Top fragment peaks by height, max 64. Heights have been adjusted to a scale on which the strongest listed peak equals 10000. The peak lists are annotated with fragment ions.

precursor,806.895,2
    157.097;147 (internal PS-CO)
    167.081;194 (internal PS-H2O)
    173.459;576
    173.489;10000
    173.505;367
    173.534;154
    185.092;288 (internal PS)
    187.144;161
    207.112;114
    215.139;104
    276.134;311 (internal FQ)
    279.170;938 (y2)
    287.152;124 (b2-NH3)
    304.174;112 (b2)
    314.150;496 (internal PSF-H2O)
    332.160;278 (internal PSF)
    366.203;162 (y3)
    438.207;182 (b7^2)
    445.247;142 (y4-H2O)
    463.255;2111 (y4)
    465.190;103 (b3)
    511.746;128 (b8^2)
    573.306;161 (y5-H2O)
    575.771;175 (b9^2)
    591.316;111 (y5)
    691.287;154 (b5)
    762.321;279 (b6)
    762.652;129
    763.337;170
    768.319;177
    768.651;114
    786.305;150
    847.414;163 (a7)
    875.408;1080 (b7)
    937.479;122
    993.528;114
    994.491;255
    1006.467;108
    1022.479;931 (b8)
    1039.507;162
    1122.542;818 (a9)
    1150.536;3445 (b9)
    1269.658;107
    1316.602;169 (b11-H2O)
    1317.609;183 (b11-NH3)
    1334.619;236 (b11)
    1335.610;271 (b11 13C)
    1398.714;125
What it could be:
  FRC[Carboxymethyl]PEALFQPSFL (confidence 50%)
  FRC[Carboxymethyl]PEAIFQPSFL (confidence 50%)
I/L variants: identical fragment masses.
Measured neutral mass: 1611.775 Da

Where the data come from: Source species: Sus scrofa. Sample details: material: vocal fold; treatment: decellularized. Proteins were digested with trypsin. Instrument used: Orbitrap Fusion.